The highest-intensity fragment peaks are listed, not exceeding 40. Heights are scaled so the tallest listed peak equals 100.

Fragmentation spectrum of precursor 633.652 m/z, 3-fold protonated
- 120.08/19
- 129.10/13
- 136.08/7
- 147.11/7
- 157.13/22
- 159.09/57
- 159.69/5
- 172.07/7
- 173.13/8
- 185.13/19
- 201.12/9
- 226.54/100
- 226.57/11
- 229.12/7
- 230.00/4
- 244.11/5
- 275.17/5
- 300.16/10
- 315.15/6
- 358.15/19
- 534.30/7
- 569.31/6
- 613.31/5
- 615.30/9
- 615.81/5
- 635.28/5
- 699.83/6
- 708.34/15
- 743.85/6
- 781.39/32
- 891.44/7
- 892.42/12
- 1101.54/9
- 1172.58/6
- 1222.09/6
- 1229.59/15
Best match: LAIDAWGADDTHVRPVY (90%)
PTMs: none; Formula: C86H127N23O26; Calculated monoisotopic mass: 1897.9323 Da; Intensity explained: 40%; Cleavage: one end was not made by the enzyme; Residues whose order the peaks leave open: L1-A2, I3-D4, D9-V13, R14-Y17
Ion assignments:
ion	m/z
Imm-Y	136.08
a2	157.13
Imm-W	159.09
b2	185.13
internal AID	300.16
internal AWG	315.15
y4	534.30
y11(2+)	615.30
y12-NH3(2+)	699.83
y12(2+)	708.34
y13(2+)	743.85
y9	1101.54
y10	1172.58
y11	1229.59

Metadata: Organism: Fomitopsis pinicola. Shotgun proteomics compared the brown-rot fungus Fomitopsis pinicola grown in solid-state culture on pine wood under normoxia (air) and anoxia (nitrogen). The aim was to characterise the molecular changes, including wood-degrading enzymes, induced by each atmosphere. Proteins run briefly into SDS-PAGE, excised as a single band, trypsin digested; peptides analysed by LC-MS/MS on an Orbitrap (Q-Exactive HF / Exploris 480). The peptides result from digestion with trypsin. The instrument was Orbitrap Exploris 480.